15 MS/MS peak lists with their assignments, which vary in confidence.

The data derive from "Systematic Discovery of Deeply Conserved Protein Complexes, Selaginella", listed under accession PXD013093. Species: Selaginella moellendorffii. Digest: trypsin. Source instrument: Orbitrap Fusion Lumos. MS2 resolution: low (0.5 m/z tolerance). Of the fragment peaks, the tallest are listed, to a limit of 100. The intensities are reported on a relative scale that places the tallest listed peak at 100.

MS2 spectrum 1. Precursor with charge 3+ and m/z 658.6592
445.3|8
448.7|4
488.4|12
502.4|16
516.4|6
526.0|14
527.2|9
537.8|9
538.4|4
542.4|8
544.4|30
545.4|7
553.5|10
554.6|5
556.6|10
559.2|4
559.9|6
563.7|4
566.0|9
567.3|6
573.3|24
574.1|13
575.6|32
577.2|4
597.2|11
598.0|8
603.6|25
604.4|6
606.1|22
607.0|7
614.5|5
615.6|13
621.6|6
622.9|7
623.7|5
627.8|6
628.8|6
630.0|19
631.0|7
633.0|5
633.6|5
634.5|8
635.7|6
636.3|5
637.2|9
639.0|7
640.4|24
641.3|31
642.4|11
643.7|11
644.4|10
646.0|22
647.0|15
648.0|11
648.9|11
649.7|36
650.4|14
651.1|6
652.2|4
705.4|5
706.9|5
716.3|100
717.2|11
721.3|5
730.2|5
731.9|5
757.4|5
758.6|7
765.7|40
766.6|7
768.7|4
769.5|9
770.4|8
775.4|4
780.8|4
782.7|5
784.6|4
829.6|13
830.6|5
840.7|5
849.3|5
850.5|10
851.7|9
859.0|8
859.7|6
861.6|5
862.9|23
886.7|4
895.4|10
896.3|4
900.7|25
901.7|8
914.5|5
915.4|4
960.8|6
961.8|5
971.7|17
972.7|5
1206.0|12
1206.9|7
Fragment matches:
445.3: b4
502.4: b9++
544.4: b5
545.4: b5 13C
553.5: y4
556.6: y14+++
573.3: b11++
575.6: y15+++
603.6: y10++
630.0: b12++ or y16+++
641.3: b6
642.4: b6 13C
716.3: y12++
765.7: y13++
769.5: b7
829.6: y6
830.6: y6 13C
862.9: y15++
900.7: y7 or b16++
971.7: y8
972.7: y8 13C
1206.0: y10
1206.9: y10 13C
Candidate: SYGHVPQPHAAIYYSQR (confidence 99%)

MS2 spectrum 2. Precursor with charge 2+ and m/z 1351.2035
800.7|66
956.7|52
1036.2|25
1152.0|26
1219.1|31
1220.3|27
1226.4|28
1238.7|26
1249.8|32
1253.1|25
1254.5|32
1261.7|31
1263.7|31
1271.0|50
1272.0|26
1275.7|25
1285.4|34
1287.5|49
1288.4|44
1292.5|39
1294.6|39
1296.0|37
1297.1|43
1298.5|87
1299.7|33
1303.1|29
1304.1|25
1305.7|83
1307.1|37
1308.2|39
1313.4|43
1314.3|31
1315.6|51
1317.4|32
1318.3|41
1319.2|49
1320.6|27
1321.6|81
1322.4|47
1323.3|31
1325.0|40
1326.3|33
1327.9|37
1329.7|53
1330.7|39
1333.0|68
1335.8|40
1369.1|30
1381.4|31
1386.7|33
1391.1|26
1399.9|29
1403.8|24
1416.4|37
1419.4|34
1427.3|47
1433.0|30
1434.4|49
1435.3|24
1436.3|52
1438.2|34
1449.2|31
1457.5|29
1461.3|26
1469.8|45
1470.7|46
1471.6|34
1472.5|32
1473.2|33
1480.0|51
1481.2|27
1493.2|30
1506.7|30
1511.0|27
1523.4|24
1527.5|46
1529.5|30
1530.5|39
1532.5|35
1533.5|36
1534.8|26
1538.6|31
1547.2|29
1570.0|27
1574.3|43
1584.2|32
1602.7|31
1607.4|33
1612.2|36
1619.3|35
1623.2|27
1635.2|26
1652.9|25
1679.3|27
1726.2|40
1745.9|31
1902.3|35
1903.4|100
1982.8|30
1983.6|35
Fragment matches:
800.7: y7
956.7: y9
1226.4: y24++
1271.0: y12
1272.0: y12 13C
1275.7: b12
1333.0: b13
1612.2: y16
1726.2: y17
1902.3: b19
Candidate: SYGSIEILINNAGVNSIGVPDLEQAK (confidence 90%)

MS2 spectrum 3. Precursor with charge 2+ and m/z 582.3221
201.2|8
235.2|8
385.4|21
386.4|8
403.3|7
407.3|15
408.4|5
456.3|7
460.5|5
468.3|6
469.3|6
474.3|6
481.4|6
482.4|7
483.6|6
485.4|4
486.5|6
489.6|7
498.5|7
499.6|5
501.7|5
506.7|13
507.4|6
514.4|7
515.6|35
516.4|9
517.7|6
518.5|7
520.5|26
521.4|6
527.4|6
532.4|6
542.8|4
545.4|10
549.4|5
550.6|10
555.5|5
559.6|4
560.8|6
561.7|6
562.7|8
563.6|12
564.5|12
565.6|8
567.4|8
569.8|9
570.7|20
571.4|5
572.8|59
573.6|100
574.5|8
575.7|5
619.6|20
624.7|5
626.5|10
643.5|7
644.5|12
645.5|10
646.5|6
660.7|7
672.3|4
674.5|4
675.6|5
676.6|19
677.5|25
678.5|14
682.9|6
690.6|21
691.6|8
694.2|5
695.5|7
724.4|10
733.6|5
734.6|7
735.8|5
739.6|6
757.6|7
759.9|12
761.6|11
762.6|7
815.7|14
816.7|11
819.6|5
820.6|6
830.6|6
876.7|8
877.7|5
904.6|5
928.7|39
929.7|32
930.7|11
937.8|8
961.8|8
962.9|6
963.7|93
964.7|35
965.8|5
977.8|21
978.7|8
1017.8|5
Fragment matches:
385.4: b4-H2O
403.3: b4
407.3: y3
408.4: y3 13C
456.3: b5-H2O
520.5: y4
521.4: y4 13C
527.4: b6-H2O
545.4: b6
573.6: precursor-H2O++
619.6: y5
626.5: b7-H2O
644.5: b7
690.6: y6
691.6: y6 13C
739.6: b8-H2O
757.6: b8
761.6: y7
762.6: y7 13C
876.7: y8
877.7: y8 13C
904.6: b9
963.7: y9
964.7: y9 13C
1017.8: b10
Candidate: TVSDAAVIM(ox)LK (confidence 99%)

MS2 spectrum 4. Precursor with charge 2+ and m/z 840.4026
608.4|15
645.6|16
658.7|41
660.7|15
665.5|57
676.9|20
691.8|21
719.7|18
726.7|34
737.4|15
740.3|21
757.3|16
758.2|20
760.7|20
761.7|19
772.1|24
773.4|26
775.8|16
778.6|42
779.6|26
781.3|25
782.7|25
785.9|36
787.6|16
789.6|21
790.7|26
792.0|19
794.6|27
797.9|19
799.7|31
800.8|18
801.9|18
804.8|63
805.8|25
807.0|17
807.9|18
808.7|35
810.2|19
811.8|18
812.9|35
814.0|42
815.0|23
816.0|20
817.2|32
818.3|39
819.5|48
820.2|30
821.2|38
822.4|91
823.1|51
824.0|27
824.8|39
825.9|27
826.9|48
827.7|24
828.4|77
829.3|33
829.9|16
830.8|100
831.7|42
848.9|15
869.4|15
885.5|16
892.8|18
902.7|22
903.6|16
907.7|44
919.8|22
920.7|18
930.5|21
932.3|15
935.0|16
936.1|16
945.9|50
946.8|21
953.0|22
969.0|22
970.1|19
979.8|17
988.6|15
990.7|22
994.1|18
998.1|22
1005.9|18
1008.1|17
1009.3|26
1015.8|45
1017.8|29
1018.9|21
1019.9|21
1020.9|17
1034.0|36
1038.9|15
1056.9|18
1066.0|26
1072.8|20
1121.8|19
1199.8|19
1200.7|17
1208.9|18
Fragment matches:
608.4: y5
660.7: b7
665.5: y6
726.7: y14++
778.6: y7
779.6: y7 13C
902.7: b9
903.6: b9 13C
907.7: y8
1015.8: b10
1072.8: b11
1121.8: y10
1208.9: y11
Candidate: DLVGSSTLELGDGM(ox)NR (confidence 90%)

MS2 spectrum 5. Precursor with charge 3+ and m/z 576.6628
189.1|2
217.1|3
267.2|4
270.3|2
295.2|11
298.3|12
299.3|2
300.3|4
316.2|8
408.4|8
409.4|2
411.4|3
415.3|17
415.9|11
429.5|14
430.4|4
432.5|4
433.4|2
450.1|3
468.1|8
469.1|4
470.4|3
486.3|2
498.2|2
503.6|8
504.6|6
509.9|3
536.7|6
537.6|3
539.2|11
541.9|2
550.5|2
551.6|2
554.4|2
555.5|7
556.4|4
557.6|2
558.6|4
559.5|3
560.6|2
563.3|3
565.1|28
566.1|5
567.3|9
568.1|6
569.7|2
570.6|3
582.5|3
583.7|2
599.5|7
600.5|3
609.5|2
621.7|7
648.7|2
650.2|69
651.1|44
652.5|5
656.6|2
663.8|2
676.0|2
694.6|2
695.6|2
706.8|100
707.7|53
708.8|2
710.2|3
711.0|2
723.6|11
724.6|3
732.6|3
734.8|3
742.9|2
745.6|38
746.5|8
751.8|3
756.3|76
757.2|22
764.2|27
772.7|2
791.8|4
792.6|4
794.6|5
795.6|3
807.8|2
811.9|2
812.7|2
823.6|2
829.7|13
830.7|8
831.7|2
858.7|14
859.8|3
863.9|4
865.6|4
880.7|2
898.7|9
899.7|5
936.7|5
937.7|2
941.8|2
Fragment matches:
217.1: b2
298.3: b3-H2O
316.2: b3
429.5: b4
430.4: b4 13C
486.3: b5
565.1: y11++
599.5: b6
600.5: b6 13C
650.2: y13++
656.6: b7
706.8: y14++
732.6: y6
756.3: y15++
829.7: y7
830.7: y7 13C
898.7: b10
899.7: b10 13C
Candidate: DTVLGLGGGKPPLEVFK via the M+1 peak (confidence 90%); LLQNIPIAAAANEVYK (confidence 10%)

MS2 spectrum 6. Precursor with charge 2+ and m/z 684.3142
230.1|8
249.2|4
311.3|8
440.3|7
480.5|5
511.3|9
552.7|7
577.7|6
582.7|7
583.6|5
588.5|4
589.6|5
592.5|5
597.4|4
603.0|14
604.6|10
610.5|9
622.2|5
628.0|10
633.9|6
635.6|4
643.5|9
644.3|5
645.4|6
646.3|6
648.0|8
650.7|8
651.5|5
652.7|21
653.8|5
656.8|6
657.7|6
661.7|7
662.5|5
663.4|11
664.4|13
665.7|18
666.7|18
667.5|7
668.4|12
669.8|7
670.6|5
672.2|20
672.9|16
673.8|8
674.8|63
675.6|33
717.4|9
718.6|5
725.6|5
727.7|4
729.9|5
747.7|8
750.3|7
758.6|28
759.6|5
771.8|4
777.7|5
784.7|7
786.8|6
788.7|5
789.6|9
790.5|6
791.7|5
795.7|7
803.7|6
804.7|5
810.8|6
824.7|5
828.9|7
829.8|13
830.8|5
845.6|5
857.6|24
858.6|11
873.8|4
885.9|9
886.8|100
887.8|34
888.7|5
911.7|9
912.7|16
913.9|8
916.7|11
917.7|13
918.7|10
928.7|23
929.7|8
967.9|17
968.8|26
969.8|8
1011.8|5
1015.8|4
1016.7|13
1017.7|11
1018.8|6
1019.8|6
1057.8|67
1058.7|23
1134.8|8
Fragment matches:
311.3: b2
440.3: b3
480.5: y4
511.3: b4
592.5: b5-H2O
603.0: y10++
610.5: b5
643.5: y5
725.6: b6
758.6: y6
759.6: y6 13C
857.6: y7
858.6: y7 13C
928.7: y8
929.7: y8 13C
1057.8: y9
1058.7: y9 13C
1134.8: b9
Candidate: YM(ox)EAVDYFVSK (confidence 99%)

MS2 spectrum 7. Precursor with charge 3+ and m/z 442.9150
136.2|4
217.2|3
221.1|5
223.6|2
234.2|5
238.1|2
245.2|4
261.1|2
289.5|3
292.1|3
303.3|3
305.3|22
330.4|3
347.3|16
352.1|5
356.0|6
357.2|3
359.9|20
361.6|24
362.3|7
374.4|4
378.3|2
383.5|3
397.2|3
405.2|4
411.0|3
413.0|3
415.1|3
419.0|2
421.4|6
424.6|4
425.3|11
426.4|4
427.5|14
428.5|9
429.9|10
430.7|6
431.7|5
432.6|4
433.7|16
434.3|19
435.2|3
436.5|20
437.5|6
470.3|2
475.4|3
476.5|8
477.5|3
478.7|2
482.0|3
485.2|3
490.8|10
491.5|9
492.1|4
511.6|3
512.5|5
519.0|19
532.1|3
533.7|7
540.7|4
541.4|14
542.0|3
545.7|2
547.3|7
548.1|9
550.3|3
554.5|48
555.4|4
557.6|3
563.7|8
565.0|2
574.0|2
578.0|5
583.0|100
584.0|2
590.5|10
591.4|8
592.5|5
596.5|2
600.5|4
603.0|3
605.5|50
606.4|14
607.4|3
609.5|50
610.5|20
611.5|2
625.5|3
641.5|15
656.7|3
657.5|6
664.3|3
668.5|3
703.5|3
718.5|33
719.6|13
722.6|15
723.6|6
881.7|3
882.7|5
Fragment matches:
136.2: imm. Y
234.2: y2
305.3: y5++
347.3: y3
359.9: b6++
490.8: b8++
605.5: b5
606.4: b5 13C
609.5: y5
610.5: y5 13C
718.5: b6
719.6: b6 13C
722.6: y6
723.6: y6 13C
Candidate: KFEAEIYVLSK (confidence 99%)

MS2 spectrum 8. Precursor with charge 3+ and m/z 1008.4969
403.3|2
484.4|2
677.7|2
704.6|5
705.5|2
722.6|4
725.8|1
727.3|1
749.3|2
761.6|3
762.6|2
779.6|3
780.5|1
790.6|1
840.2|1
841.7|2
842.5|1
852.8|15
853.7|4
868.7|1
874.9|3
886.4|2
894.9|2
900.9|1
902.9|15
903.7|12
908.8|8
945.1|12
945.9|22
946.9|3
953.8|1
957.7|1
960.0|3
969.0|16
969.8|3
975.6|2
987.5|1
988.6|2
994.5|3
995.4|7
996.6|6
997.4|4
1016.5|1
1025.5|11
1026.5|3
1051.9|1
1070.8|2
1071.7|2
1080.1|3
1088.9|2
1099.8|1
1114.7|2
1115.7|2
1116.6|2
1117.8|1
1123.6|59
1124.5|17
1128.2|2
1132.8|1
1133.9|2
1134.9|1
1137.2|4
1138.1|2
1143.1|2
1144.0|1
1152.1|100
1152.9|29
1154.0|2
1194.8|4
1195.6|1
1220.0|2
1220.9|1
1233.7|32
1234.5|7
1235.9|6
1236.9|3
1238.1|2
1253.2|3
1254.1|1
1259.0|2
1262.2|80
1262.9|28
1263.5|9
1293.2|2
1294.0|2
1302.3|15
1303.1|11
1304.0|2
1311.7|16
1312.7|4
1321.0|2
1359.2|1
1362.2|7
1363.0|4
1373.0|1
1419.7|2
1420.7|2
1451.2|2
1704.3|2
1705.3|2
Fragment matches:
841.7: y23+++
852.8: y15++
902.9: y16++
1025.5: y18++
1302.3: y24-H2O++
Candidate: WDTVGYGPVLMTPSFHPGQYASVVTWK (confidence 99%)

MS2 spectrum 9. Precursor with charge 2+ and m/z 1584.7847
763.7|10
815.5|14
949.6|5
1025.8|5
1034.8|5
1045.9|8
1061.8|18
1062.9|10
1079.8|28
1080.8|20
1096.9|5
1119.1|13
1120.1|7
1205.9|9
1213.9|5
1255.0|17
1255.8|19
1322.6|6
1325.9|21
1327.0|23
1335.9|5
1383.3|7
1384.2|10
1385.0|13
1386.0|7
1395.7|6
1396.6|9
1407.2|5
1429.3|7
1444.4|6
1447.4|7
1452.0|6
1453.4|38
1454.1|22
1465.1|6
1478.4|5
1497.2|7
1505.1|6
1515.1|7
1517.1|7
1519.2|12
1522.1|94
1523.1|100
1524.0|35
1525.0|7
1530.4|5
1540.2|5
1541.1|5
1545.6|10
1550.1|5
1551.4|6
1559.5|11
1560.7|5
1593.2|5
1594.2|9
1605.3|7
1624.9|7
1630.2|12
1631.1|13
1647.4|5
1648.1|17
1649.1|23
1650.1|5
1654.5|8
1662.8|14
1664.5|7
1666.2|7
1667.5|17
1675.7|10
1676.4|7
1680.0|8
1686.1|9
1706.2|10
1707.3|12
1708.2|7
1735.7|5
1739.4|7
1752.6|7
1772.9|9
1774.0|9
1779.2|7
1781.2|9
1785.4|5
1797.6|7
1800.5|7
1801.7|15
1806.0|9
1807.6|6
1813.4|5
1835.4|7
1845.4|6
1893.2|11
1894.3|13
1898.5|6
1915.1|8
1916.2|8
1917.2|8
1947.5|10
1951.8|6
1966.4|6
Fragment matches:
763.7: y6
949.6: b8-NH3
1025.8: y8
1045.9: y20++
1061.8: b9-H2O
1062.9: b9-H2O 13C
1079.8: b9
1080.8: b9 13C
1096.9: y9
1255.0: y11
1325.9: y12
1522.1: y14
1523.1: y14 13C
1593.2: y15
1630.2: b15-H2O
1631.1: b15-H2O 13C
1648.1: b15
1706.2: y16
1707.3: y16 13C
1915.1: b18
1916.2: b18 13C
Candidate: YTPVDDFQIPTGELAPVAGTAFDFLQEAR (confidence 90%)

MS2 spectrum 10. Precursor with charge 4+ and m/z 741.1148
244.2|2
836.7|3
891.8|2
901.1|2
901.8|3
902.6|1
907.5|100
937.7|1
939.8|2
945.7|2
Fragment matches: -
Candidate: not identified

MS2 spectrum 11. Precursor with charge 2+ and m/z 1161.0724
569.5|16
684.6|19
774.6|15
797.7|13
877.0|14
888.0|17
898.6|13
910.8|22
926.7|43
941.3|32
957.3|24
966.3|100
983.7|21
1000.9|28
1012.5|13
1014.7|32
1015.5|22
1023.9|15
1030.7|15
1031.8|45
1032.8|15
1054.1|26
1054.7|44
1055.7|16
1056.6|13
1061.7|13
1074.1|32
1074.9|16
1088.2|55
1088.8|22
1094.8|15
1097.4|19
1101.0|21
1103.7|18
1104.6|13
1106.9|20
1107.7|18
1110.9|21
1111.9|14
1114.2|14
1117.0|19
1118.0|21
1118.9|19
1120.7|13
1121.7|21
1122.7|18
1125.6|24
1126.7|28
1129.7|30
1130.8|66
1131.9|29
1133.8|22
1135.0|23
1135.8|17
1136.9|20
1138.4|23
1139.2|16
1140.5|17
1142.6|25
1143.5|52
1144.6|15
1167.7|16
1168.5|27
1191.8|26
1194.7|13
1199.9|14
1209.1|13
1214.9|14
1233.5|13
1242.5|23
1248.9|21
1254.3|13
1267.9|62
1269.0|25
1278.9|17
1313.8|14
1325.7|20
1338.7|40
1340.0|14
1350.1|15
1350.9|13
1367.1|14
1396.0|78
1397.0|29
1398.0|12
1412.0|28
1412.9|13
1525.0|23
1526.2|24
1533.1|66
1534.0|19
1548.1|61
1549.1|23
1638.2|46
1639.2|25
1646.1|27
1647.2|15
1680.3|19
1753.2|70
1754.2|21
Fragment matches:
569.5: y4
684.6: y5
797.7: y6
910.8: y7
926.7: b9
941.3: b18++
966.3: y17++
983.7: b10
1014.7: b19++ or y18-H2O++
1023.9: y18++
1054.7: b11
1055.7: b11 13C
1088.2: b20++ or y19-H2O++
1097.4: y19++
1130.8: y9
1131.9: y9 13C
1191.8: b12
1248.9: b13
1267.9: y10
1269.0: y10 13C
1338.7: y11
1396.0: y12
1397.0: y12 13C
1412.0: b14
1412.9: b14 13C
1525.0: b15
1526.2: b15 13C
1533.1: y13
1534.0: y13 13C
1638.2: b16
1639.2: b16 13C
1646.1: y14
1647.2: y14 13C
1753.2: b17
1754.2: b17 13C
Candidate: AGFDGVELHGAHGYLIDQFFK (confidence 99%)

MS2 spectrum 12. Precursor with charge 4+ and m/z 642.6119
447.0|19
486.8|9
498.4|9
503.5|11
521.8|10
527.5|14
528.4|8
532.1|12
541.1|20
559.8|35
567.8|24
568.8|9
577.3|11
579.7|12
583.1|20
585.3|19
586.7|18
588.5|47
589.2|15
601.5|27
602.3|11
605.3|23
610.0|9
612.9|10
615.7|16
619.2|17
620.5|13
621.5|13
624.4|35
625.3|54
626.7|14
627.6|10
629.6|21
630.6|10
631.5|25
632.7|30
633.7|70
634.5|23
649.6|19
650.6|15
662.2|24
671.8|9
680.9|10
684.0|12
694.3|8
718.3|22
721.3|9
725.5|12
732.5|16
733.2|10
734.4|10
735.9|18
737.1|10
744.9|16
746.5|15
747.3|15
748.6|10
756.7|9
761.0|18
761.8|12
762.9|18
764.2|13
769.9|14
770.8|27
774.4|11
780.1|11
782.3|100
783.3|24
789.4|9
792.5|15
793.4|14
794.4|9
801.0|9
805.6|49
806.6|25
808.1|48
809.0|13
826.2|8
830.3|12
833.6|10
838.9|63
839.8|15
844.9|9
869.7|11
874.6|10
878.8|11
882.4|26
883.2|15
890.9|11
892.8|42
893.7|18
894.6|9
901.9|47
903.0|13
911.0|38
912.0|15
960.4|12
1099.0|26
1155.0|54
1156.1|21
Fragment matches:
625.3: b6
649.6: y5
680.9: y13++
718.3: b13++
744.9: y14++
748.6: y6
782.3: b15++
805.6: y7
806.6: y7 13C
838.9: b16++ or b8
882.4: b17++
892.8: y8
893.7: y8 13C
901.9: b18-H2O++
960.4: b19++
1155.0: b22++
Candidate: IGHLGFVNELQLLGALSGVEM(ox)ILK (confidence 99%)

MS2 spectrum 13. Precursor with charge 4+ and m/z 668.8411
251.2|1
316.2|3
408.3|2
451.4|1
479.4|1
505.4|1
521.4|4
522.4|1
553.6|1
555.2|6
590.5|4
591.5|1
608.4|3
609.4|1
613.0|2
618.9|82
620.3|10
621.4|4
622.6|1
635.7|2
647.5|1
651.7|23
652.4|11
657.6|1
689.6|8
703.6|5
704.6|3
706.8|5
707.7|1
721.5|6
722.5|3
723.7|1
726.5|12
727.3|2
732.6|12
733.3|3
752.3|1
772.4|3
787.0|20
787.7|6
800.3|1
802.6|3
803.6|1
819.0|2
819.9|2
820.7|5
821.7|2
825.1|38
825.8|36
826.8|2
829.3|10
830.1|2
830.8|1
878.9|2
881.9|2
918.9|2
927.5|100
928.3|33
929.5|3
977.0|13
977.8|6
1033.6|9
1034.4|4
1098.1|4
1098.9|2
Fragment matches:
316.2: b3
590.5: b5-H2O
591.5: b5-H2O 13C
608.4: b5
609.4: b5 13C
651.7: y18+++ or b18-H2O+++
703.6: y6
704.6: y6 13C
706.8: y13++
721.5: b6
722.5: b6 13C
802.6: b7-H2O
803.6: b7-H2O 13C
825.1: y22+++
829.3: y15++
927.5: y17++
Candidate: SLDYELVPVNMAAGEHKDPQFLAK (confidence 99%)

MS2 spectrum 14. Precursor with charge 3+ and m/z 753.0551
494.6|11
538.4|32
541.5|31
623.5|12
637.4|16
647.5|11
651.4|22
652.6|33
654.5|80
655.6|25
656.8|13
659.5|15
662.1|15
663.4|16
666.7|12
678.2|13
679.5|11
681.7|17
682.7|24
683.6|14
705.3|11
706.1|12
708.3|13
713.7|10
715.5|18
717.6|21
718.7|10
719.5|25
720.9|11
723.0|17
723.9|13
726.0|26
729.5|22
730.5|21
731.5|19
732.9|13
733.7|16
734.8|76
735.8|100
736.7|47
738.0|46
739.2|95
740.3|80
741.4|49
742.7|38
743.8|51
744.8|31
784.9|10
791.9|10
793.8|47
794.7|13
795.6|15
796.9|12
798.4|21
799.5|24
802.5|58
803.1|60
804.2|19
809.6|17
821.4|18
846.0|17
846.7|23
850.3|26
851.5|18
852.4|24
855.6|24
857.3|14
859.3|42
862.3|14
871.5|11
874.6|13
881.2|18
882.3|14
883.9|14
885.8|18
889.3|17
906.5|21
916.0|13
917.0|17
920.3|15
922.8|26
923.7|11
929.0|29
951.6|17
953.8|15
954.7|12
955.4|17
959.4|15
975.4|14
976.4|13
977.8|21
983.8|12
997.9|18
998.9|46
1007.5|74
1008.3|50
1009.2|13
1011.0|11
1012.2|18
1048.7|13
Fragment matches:
538.4: y4
541.5: b5
651.4: y5
654.5: b6
655.6: b6 13C
802.5: y14++
859.3: y15++
951.6: y17++
998.9: b18++
Candidate: (pyro)-QPFGQIPVLENEGLTLFESR (confidence 85%); something else (confidence 15%)

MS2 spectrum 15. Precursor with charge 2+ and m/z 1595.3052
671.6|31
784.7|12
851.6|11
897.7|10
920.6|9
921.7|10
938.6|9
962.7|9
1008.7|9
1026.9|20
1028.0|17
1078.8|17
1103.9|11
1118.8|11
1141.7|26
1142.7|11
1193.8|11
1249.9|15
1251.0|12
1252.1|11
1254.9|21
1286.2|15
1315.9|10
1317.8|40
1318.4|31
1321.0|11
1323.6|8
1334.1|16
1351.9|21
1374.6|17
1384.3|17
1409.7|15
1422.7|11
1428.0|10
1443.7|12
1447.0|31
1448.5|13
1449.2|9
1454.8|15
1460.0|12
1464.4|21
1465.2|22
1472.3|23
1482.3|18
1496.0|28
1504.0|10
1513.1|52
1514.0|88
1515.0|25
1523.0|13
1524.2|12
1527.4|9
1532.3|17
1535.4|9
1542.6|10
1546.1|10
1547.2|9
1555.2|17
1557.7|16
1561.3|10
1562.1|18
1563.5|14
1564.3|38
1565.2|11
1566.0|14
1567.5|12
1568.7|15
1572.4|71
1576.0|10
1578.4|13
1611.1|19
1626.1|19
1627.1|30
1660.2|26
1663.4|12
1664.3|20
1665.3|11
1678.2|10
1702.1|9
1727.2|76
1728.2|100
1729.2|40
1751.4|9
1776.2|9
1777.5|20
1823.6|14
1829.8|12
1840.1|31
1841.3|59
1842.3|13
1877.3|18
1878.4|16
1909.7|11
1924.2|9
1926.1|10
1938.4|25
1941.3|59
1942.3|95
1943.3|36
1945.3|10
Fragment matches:
671.6: y5
784.7: y6
851.6: b8
897.7: y7
938.6: b9
1008.7: y8-H2O
1026.9: y8
1118.8: b11-H2O
1141.7: y9
1142.7: y9 13C
1249.9: b12
1251.0: b12 13C
1254.9: y10
1513.1: y12
1626.1: y13
1660.2: b16-H2O
1678.2: b16
1727.2: y14
1728.2: y14 13C
1840.1: y15
1924.2: y16-NH3
1941.3: y16
Candidate: ISGDAIFM(ox)SPTLTITIEEIDELITM(ox)FEK (confidence 90%)